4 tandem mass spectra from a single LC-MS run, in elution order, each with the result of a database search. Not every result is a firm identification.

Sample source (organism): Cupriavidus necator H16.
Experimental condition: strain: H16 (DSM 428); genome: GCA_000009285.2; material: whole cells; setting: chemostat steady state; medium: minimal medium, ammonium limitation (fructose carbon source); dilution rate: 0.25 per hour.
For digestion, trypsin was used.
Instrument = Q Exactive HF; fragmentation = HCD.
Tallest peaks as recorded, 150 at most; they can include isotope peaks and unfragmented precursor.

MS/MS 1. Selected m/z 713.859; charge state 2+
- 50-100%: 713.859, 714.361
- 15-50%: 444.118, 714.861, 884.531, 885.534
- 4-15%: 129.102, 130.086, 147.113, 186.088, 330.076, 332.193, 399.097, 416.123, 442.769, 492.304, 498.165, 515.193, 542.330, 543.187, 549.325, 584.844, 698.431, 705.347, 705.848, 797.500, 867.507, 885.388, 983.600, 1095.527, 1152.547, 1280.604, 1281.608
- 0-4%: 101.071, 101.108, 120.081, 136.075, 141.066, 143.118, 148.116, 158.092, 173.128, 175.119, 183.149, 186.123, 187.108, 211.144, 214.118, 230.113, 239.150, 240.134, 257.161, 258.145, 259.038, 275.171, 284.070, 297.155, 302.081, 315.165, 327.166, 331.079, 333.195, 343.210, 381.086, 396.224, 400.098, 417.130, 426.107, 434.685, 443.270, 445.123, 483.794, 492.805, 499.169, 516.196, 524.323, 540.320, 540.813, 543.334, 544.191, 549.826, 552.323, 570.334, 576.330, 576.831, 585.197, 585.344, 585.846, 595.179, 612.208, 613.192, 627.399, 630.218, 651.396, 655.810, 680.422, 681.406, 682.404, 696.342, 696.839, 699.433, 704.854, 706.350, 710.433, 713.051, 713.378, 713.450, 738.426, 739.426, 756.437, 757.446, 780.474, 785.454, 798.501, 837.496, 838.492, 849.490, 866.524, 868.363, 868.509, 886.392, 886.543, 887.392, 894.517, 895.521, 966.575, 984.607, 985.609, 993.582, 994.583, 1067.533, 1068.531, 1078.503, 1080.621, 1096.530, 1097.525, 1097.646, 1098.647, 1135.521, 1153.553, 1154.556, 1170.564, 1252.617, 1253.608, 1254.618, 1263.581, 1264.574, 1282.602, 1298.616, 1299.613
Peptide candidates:
- C(pyrocam)DANVSVRPLGQK [75%]
- other [25%]
Matched peaks: {"147.113": "y1", "275.171": "y2", "332.193": "y3", "542.330": "y5", "698.431": "y6", "797.500": "y7", "884.531": "y8", "442.769": "y8²⁺", "983.600": "y9", "492.304": "y9²⁺", "1097.646": "y10", "549.325": "y10²⁺", "584.844": "y11²⁺", "259.038": "b2", "330.076": "b3", "444.118": "b4", "543.187": "b5", "630.218": "b6", "885.388": "b8", "1095.527": "b10", "1152.547": "b11", "1280.604": "b12", "129.102": "y1-H2O", "130.086": "y1-NH3", "257.161": "y2-H2O", "258.145": "y2-NH3", "315.165": "y3-NH3", "681.406": "y6-NH3", "780.474": "y7-NH3", "866.524": "y8-H2O", "867.507": "y8-NH3", "966.575": "y9-NH3", "483.794": "y9-NH3²⁺", "1080.621": "y10-NH3", "540.320": "y10-H2O²⁺", "540.813": "y10-NH3²⁺", "576.330": "y11-NH3²⁺", "426.107": "b4-H2O", "612.208": "b6-H2O", "613.192": "b6-NH3", "868.363": "b8-NH3", "434.685": "b8-NH3²⁺", "1078.503": "b10-NH3", "1135.521": "b11-NH3", "1263.581": "b12-NH3", "302.081": "a3", "416.123": "a4", "515.193": "a5", "1067.533": "a10", "1252.617": "a12", "704.854": "parent-H2O²⁺", "705.347": "parent-NH3²⁺", "713.859": "parent²⁺", "158.092": "internal-AN-CO", "183.149": "internal-PL-CO", "186.088": "internal-AN", "186.123": "internal-NV-CO", "187.108": "internal-VS", "211.144": "internal-PL", "214.118": "internal-NV", "343.210": "internal-SVR", "396.224": "internal-PLGQ", "101.071": "Imm-Q", "101.108": "Imm-K", "148.116": "y1 M+1", "331.079": "b3 M+1", "333.195": "y3 M+1", "417.130": "a4 M+1", "443.270": "y8²⁺ M+1", "445.123": "b4 M+1", "492.805": "y9²⁺ M+1", "516.196": "a5 M+1", "543.334": "y5 M+1", "544.191": "b5 M+1", "549.826": "y10²⁺ M+1", "576.831": "y11-NH3²⁺ M+1", "585.344": "y11²⁺ M+1", "585.846": "y11²⁺ M+2", "682.404": "y6-NH3 M+1", "699.433": "y6 M+1", "705.848": "parent-NH3²⁺ M+1", "706.350": "parent-NH3²⁺ M+2", "714.361": "parent²⁺ M+1", "714.861": "parent²⁺ M+2", "798.501": "y7 M+1", "868.509": "y8-NH3 M+1", "885.534": "y8 M+1", "886.392": "b8 M+1", "886.543": "y8 M+2", "887.392": "b8 M+2", "984.607": "y9 M+1", "985.609": "y9 M+2", "1068.531": "a10 M+1", "1096.530": "b10 M+1", "1097.525": "b10 M+2", "1098.647": "y10 M+1", "1153.553": "b11 M+1", "1154.556": "b11 M+2", "1264.574": "b12-NH3 M+1", "1281.608": "b12 M+1", "1282.602": "b12 M+2"}

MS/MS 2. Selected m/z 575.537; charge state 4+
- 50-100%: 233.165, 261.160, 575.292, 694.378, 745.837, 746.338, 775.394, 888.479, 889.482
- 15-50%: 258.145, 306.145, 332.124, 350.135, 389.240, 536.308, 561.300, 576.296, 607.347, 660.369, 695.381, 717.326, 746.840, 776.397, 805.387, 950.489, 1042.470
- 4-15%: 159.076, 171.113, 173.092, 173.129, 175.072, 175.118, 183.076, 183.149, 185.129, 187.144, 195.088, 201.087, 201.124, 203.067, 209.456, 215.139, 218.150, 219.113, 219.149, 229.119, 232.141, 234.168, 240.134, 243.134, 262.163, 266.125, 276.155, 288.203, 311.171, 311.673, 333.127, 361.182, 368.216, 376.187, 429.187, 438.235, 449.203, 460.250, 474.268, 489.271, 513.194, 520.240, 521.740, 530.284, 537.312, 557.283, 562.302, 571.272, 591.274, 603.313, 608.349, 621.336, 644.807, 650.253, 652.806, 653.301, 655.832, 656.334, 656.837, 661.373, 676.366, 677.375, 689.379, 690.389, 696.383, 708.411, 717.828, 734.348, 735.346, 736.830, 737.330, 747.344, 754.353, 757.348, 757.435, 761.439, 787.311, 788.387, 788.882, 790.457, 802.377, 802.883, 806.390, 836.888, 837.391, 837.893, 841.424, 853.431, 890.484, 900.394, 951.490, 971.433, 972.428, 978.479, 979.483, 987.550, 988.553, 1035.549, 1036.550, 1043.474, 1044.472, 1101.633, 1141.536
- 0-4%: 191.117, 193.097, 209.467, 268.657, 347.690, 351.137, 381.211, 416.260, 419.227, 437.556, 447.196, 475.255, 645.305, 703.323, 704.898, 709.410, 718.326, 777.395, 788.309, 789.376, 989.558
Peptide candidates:
- DSFVAALHHPDGGEGISAFLEK as its M+2 isotope [99%]
PTMs: none | Backbone bonds with an ion: 15 of 21 | Source protein: Enoyl-CoA hydratase (H16_A1101, Q0KCM9)
Matched peaks: {"276.155": "y2", "389.240": "y3", "536.308": "y4", "268.657": "y4²⁺", "607.347": "y5", "694.378": "y6", "347.690": "y6²⁺", "203.067": "b2", "350.135": "b3", "449.203": "b4", "520.240": "b5", "591.274": "b6", "841.424": "b8", "978.479": "b9", "652.806": "b13²⁺", "717.326": "b14²⁺", "745.837": "b15²⁺", "802.377": "b16²⁺", "258.145": "y2-H2O", "676.366": "y6-H2O", "788.387": "y15-H2O²⁺", "332.124": "b3-H2O", "736.830": "b15-H2O²⁺", "836.888": "b17-H2O²⁺", "175.072": "a2", "950.489": "a9", "306.145": "internal-SAF", "419.227": "internal-ISAF", "513.194": "internal-PDGGEG", "333.127": "b3-H2O M+1", "351.137": "b3 M+1", "537.312": "y4 M+1", "608.349": "y5 M+1", "677.375": "y6-H2O M+1", "695.381": "y6 M+1", "696.383": "y6 M+2", "717.828": "b14²⁺ M+1", "718.326": "b14²⁺ M+2", "737.330": "b15-H2O²⁺ M+1", "746.338": "b15²⁺ M+1", "746.840": "b15²⁺ M+2", "747.344": "b15²⁺ M+3", "788.882": "y15-H2O²⁺ M+1", "789.376": "y15-H2O²⁺ M+2", "802.883": "b16²⁺ M+1", "837.391": "b17-H2O²⁺ M+1", "837.893": "b17-H2O²⁺ M+2", "951.490": "a9 M+1", "979.483": "b9 M+1"}

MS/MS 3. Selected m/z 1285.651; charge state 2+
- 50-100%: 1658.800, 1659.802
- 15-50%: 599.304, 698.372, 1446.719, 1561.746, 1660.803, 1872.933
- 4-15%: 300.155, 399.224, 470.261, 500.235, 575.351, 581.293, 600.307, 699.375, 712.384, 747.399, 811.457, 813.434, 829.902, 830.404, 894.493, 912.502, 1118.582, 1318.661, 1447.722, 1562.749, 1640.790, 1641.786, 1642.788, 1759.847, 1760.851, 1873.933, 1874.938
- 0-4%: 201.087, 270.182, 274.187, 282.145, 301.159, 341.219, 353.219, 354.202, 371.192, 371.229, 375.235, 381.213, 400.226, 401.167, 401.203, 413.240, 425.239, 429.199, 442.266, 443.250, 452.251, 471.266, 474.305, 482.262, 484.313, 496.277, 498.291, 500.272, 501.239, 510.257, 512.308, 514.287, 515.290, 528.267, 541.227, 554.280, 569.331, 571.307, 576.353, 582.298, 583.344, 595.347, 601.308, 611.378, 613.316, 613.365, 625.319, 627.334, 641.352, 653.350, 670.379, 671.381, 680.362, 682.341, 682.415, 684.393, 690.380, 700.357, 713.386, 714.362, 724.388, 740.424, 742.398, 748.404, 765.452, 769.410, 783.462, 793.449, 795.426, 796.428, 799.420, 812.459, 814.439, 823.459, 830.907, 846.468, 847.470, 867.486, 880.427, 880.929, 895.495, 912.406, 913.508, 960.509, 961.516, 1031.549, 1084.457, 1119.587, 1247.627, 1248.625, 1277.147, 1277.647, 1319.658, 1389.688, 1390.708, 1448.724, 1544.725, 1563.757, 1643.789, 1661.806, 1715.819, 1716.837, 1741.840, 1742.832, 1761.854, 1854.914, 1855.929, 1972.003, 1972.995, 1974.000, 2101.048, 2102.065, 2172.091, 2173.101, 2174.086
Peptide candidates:
- EAVVAEVLTPN(deam)GAAESANVGDTVTVR [99%]
PTMs: deamidation on N11 | Backbone bonds with an ion: 23 of 25 | Source protein: sulfate adenylyltransferase (cysN1, Q0K7F0)
Matched peaks: {"274.187": "y2", "375.235": "y3", "474.305": "y4", "575.351": "y5", "690.380": "y6", "747.399": "y7", "846.468": "y8", "960.509": "y9", "1031.549": "y10", "1118.582": "y11", "1247.627": "y12", "1318.661": "y13", "1389.688": "y14", "1446.719": "y15", "1561.746": "y16", "1658.800": "y17", "829.902": "y17²⁺", "1759.847": "y18", "880.427": "y18²⁺", "1872.933": "y19", "1972.003": "y20", "2101.048": "y21", "2172.091": "y22", "201.087": "b2", "300.155": "b3", "399.224": "b4", "470.261": "b5", "599.304": "b6", "698.372": "b7", "811.457": "b8", "912.502": "b9", "1544.725": "y16-NH3", "1640.790": "y17-H2O", "1741.840": "y18-H2O", "1854.914": "y19-H2O", "282.145": "b3-H2O", "381.213": "b4-H2O", "452.251": "b5-H2O", "581.293": "b6-H2O", "680.362": "b7-H2O", "793.449": "b8-H2O", "894.493": "b9-H2O", "371.229": "a4", "442.266": "a5", "571.307": "a6", "670.379": "a7", "783.462": "a8", "1277.147": "parent-NH3²⁺", "270.182": "internal-AVV", "341.219": "internal-AVVA", "413.240": "internal-AEVL", "443.250": "internal-EVLT", "541.227": "internal-PN(deam)GAAE", "301.159": "b3 M+1", "400.226": "b4 M+1", "471.266": "b5 M+1", "576.353": "y5 M+1", "582.298": "b6-H2O M+1", "600.307": "b6 M+1", "601.308": "b6 M+2", "671.381": "a7 M+1", "699.375": "b7 M+1", "748.404": "y7 M+1", "812.459": "b8 M+1", "830.404": "y17²⁺ M+1", "830.907": "y17²⁺ M+2", "847.470": "y8 M+1", "880.929": "y18²⁺ M+1", "895.495": "b9-H2O M+1", "913.508": "b9 M+1", "961.516": "y9 M+1", "1119.587": "y11 M+1", "1248.625": "y12 M+1", "1277.647": "parent-NH3²⁺ M+1", "1319.658": "y13 M+1", "1447.722": "y15 M+1", "1448.724": "y15 M+2", "1562.749": "y16 M+1", "1563.757": "y16 M+2", "1641.786": "y17-H2O M+1", "1642.788": "y17-H2O M+2", "1643.789": "y17-H2O M+3", "1659.802": "y17 M+1", "1660.803": "y17 M+2", "1661.806": "y17 M+3", "1742.832": "y18-H2O M+1", "1760.851": "y18 M+1", "1761.854": "y18 M+2", "1855.929": "y19-H2O M+1", "1873.933": "y19 M+1", "1874.938": "y19 M+2", "1972.995": "y20 M+1", "1974.000": "y20 M+2", "2102.065": "y21 M+1", "2173.101": "y22 M+1", "2174.086": "y22 M+2"}

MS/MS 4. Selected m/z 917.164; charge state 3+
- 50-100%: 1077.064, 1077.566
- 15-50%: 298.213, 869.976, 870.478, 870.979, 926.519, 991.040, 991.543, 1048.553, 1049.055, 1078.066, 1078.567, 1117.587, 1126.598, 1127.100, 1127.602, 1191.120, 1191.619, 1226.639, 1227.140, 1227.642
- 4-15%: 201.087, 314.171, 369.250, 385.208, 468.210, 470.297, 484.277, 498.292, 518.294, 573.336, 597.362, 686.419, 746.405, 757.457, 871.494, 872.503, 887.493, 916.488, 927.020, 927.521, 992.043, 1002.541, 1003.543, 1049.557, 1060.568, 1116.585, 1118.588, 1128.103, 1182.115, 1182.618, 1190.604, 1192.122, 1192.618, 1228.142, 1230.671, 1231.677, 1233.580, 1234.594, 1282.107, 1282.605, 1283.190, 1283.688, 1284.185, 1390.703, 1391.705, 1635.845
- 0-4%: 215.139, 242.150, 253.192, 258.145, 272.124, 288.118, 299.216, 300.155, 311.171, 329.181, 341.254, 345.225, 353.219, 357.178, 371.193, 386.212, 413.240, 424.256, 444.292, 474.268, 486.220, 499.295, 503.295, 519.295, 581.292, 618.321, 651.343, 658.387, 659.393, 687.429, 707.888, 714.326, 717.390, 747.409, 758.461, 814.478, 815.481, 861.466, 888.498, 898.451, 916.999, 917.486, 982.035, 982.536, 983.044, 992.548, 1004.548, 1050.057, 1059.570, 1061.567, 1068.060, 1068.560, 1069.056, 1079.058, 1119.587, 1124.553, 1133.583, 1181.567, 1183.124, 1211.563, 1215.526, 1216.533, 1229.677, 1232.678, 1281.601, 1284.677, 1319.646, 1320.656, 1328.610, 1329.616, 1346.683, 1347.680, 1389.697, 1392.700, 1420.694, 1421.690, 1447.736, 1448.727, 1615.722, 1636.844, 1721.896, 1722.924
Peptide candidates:
- AIIAEVGDEIPVQLGGGIRDLN(deam)TIER [98%]
PTMs: deamidation on N22 | Backbone bonds with an ion: 13 of 25 | Source protein: 1-(5-phosphoribosyl)-5-[(5-phosphoribosylamino)methylideneamino] imidazole-4-carboxamide isomerase (hisA, Q0K692)
Matched peaks: {"518.294": "y4", "746.405": "y6", "651.343": "y12²⁺", "707.888": "y13²⁺", "869.976": "y16²⁺", "926.519": "y17²⁺", "991.040": "y18²⁺", "1048.553": "y19²⁺", "1077.064": "y20²⁺", "1126.598": "y21²⁺", "1191.120": "y22²⁺", "1226.639": "y23²⁺", "1283.190": "y24²⁺", "298.213": "b3", "369.250": "b4", "498.292": "b5", "597.362": "b6", "898.451": "b9", "1002.541": "b20²⁺", "861.466": "y16-NH3²⁺", "982.035": "y18-H2O²⁺", "1068.060": "y20-H2O²⁺", "1068.560": "y20-NH3²⁺", "1117.587": "y21-H2O²⁺", "1182.115": "y22-H2O²⁺", "341.254": "a4", "470.297": "a5", "201.087": "internal-AE", "215.139": "internal-TI", "242.150": "internal-QL", "272.124": "internal-VGD", "300.155": "internal-AEV", "314.171": "internal-IAE", "357.178": "internal-AEVG", "413.240": "internal-IAEV", "299.216": "b3 M+1", "499.295": "b5 M+1", "519.295": "y4 M+1", "747.409": "y6 M+1", "870.478": "y16²⁺ M+1", "870.979": "y16²⁺ M+2", "927.020": "y17²⁺ M+1", "927.521": "y17²⁺ M+2", "982.536": "y18-H2O²⁺ M+1", "983.044": "y18-H2O²⁺ M+2", "991.543": "y18²⁺ M+1", "992.043": "y18²⁺ M+2", "992.548": "y18²⁺ M+3", "1049.055": "y19²⁺ M+1", "1049.557": "y19²⁺ M+2", "1050.057": "y19²⁺ M+3", "1069.056": "y20-NH3²⁺ M+1", "1077.566": "y20²⁺ M+1", "1078.066": "y20²⁺ M+2", "1078.567": "y20²⁺ M+3", "1127.100": "y21²⁺ M+1", "1127.602": "y21²⁺ M+2", "1128.103": "y21²⁺ M+3", "1182.618": "y22-H2O²⁺ M+1", "1183.124": "y22-H2O²⁺ M+2", "1191.619": "y22²⁺ M+1", "1192.122": "y22²⁺ M+2", "1192.618": "y22²⁺ M+3", "1227.140": "y23²⁺ M+1", "1227.642": "y23²⁺ M+2", "1228.142": "y23²⁺ M+3", "1283.688": "y24²⁺ M+1", "1284.185": "y24²⁺ M+2", "1284.677": "y24²⁺ M+3"}